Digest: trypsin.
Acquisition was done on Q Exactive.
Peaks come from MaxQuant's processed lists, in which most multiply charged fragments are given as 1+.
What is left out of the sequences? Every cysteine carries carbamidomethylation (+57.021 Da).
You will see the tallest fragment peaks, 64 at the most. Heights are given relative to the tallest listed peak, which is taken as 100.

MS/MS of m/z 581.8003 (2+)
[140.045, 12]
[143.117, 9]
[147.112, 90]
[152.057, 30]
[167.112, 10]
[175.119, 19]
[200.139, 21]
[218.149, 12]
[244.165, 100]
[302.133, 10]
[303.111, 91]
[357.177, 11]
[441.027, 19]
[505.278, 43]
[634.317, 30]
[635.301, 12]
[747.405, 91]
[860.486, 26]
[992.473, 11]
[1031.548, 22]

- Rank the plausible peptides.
  #1 MGNLLENFPK | 99%

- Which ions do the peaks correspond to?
  147.112  y1
244.165  y2
505.278  y4
634.317  y5
747.405  y6
860.486  y7
1031.548  y9
303.111  b3
357.177  internal LEN

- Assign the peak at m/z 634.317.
  The peak at m/z 634.317 is assigned to y5, which represents the last 5 residues (ENFPK), charge 1+.

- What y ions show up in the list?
  y1, y2, y4, y5, y6, y7 and y9.

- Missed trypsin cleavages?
  It has none.